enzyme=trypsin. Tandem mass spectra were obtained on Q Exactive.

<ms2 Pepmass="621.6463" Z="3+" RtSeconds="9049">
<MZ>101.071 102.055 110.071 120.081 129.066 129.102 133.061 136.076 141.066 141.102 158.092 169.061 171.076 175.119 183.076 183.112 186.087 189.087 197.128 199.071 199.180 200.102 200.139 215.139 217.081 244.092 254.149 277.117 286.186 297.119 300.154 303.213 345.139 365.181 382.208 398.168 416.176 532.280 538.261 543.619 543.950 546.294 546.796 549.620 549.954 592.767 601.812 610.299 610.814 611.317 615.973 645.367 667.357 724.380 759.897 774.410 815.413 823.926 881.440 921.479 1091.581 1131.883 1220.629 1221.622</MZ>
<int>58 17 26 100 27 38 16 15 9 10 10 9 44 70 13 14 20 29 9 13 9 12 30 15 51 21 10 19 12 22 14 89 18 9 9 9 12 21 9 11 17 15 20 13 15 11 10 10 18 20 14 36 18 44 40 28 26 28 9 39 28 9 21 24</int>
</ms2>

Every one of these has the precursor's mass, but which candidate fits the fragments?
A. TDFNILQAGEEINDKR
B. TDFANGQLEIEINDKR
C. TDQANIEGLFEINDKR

C, which is TDQANIEGLFEINDKR. Series b and y, matched ions: 8 for A, 8 for B and 18 for C.

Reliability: firm, 99%
Interpreted peaks:
175.119  y1+ +R
303.213  y2+ +K
532.280  y4+ +ND
645.367  y5+ +I
774.410  y6+ +E
921.479  y7+ +F
1091.581  y9+ +GL
546.294  y9++
1220.629  y10+ +E
610.814  y10++
667.357  y11++ +I
724.380  y12++ +N
759.897  y13++ +A
823.926  y14++ +Q
549.620  y14+++
881.440  y15++ +D
217.081  b2+ +TD
345.139  b3+ +Q
416.176  b4+ +A
158.092  y1-NH3+
286.186  y2-NH3+
601.812  y10-H2O++
815.413  y14-NH3++
199.071  b2-H2O+
398.168  b4-H2O+
189.087  a2+
615.973  precursor-NH3+++
186.087  internal-AN
200.102  internal-QA
244.092  internal-DQ
277.117  internal-FE
300.154  internal-IEG
101.071  imm. Q
102.055  imm. E
120.081  imm. F
546.796  y9++ M+1
549.954  y14+++ M+1
611.317  y10++ M+1
1221.622  y10+ M+1